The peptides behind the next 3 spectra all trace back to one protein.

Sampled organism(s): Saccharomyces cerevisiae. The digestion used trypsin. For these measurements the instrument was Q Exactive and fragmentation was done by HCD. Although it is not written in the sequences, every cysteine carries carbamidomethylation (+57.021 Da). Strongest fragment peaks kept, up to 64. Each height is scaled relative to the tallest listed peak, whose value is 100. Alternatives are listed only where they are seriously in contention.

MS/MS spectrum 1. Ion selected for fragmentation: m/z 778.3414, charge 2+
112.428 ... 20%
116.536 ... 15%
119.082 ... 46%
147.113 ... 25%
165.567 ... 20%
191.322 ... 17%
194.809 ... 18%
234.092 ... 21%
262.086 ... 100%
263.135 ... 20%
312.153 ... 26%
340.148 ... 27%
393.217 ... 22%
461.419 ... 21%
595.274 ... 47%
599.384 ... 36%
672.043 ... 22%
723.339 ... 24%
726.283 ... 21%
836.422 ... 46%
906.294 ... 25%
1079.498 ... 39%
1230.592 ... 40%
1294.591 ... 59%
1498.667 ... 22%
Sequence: TCSQNELQDSM[Oxidation]VK - 99%
Matched peaks:
147.113,y1+
234.092,a2+
262.086,b2+
393.217,y3+
595.274,y5+
723.339,y6+
836.422,y7+
1079.498,y9+
1230.592,y11-CH4SO+
1294.591,y11+

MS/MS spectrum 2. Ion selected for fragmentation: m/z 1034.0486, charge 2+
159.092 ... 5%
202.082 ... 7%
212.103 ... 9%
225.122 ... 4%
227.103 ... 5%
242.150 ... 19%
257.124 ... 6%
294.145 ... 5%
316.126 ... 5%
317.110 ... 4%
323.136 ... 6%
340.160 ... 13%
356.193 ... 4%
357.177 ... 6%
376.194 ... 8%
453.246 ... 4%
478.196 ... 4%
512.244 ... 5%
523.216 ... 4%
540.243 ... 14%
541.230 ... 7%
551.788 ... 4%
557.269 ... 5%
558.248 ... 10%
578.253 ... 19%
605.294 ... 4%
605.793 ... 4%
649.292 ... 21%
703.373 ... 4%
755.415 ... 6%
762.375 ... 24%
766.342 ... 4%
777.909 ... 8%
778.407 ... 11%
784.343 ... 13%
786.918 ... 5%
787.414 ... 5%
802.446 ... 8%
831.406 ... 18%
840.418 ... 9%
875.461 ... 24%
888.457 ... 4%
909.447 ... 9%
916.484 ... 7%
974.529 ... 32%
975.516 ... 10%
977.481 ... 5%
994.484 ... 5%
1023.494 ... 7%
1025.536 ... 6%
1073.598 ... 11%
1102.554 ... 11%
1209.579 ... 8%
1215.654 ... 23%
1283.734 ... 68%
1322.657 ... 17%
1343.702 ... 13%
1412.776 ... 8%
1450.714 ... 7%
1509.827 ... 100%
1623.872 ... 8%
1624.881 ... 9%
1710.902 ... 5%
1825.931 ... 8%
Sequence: LQN[Deamidated]SNPEPLVVILASDSNR - 90%
Matched peaks:
202.082,internal SN
212.103,internal NP
225.122,b2-NH3+
227.103,internal PE
242.150,b2+
317.110,internal N[Deamidated]SN
357.177,b3+
376.194,y3+
540.243,b5-H2O+
541.230,b5-NH3+
558.248,b5+
578.253,y5+
649.292,y6+
755.415,y14++
762.375,y7+
766.342,b7-H2O+
784.343,b7+
875.461,y8+
974.529,y9+
994.484,b9+
1025.536,prec-NH3++
1073.598,y10+
1283.734,y12+
1412.776,y13+
1509.827,y14+
1623.872,y15+
1624.881,y15+ iso1
1710.902,y16+
1825.931,y17+

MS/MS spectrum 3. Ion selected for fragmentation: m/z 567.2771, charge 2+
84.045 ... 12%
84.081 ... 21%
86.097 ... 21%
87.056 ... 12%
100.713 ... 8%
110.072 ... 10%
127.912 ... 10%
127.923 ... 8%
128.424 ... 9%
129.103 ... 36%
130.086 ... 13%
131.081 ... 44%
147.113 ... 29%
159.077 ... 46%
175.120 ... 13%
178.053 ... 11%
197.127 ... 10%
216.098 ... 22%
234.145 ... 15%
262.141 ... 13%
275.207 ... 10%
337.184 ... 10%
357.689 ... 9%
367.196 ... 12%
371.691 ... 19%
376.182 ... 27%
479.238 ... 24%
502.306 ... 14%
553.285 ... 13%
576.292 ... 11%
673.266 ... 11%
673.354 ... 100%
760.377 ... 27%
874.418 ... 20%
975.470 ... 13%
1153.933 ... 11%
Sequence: SATNSPSINDK - 99%
Matched peaks:
84.081,immonium K-NH3
86.097,immonium L/I
87.056,immonium N
129.103,y1-H2O+
130.086,y1-NH3+
131.081,a2+
147.113,y1+
159.077,b2+
216.098,internal TN
262.141,y2+
337.184,y6++
371.691,y7-H2O++
376.182,y3+
479.238,y9-H2O++
576.292,y5+
673.354,y6+
760.377,y7+
874.418,y8+
975.470,y9+

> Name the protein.
Enhancer of mRNA-decapping protein 3 (EDC3, P39998).

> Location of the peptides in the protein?
SATNSPSINDK (223-233), LQNSNPEPLVVILASDSNR (332-350), TCSQNELQDSMVK (375-387).

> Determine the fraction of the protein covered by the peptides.
The covered part amounts to 43 of 551 residues (8%).